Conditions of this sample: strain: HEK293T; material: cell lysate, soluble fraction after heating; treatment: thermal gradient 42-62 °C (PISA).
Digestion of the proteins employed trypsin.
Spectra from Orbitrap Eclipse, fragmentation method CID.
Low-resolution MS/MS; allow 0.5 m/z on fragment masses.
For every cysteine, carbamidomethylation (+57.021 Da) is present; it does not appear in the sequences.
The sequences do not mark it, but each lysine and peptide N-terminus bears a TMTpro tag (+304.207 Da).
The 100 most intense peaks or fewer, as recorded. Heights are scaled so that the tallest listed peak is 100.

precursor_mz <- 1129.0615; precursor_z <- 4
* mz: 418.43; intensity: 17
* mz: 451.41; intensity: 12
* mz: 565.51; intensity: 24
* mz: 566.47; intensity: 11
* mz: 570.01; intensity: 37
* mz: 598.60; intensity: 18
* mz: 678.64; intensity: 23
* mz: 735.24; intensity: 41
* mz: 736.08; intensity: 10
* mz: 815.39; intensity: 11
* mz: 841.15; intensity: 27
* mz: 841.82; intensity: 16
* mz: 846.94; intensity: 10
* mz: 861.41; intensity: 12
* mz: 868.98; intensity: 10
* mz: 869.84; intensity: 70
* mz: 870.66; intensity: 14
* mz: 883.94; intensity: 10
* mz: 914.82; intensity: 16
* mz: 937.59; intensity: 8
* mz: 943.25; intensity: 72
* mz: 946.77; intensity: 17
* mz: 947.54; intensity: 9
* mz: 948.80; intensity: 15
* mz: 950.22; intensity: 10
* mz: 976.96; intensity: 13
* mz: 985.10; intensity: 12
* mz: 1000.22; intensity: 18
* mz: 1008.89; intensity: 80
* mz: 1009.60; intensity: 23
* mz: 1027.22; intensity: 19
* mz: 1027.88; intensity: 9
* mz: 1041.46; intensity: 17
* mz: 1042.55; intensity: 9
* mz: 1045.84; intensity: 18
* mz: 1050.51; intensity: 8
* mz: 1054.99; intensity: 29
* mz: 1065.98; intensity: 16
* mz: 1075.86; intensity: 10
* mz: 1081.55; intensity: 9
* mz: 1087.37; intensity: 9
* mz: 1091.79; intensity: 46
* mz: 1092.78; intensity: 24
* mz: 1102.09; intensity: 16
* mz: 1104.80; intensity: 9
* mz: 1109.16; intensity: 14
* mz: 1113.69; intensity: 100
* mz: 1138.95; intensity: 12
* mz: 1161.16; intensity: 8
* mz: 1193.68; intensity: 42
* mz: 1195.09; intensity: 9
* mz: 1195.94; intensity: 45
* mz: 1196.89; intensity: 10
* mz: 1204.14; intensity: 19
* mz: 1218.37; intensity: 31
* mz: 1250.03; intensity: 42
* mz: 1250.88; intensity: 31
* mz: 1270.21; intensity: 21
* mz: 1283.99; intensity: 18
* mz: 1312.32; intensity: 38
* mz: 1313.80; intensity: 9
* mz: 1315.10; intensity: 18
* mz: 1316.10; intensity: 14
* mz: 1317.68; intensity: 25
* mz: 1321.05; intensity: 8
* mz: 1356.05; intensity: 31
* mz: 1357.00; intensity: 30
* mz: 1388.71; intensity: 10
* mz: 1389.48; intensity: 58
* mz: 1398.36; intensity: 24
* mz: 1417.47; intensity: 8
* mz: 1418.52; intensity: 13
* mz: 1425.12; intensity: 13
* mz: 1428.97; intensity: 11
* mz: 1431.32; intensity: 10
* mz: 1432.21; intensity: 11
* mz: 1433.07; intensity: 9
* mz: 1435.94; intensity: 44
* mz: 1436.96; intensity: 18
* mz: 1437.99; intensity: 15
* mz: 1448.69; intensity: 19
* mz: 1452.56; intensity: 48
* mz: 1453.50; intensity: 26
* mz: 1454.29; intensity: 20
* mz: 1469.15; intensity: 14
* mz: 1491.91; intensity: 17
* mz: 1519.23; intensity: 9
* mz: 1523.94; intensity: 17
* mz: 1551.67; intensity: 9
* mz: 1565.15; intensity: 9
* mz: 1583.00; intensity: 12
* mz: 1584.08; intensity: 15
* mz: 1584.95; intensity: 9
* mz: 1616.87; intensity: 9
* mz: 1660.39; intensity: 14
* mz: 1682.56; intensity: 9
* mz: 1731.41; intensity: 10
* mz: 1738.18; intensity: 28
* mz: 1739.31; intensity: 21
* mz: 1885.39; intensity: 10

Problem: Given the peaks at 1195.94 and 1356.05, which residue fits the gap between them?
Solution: Subtraction gives 160.11, which matches the residue mass of cysteine (C) with carbamidomethylation (160.03).

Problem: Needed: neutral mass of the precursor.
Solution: Using (m/z − 1.00728) × 4, the mass is 4512.217 Da.

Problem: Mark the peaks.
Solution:
451.41  y1+
1138.95  y5+
570.01  y5++
1195.94  y6+
598.60  y6++
1356.05  y7+
678.64  y7++
1469.15  y8+
735.24  y8++
1584.08  y9+
841.15  y10++
1738.18  y11+
869.84  y11++
943.25  y12++
1008.89  y13++
1204.14  y16++
418.43  b1+
565.51  b2+
1091.79  b7+
1435.94  b10+
1583.00  b11+
946.77  b14++
1250.03  b19++
1417.47  b22++
566.47  b2+ isotope
1092.78  b7+ isotope
1196.89  y6+ isotope
1357.00  y7+ isotope
1436.96  b10+ isotope
1584.95  y9+ isotope
1739.31  y11+ isotope

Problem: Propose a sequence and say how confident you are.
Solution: LFPNSLDQTDM(ox)HGDSEYNIMFGPDICGPGTKK (prob. 95%)

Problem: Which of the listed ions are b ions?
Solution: b1, b2, b7, b10, b11, b14, b19 and b22.

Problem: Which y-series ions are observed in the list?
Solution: y1, y5, y6, y7, y8, y9, y10, y11, y12, y13 and y16.

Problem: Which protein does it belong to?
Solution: Calreticulin (CALR, P27797), residues 112 to 143.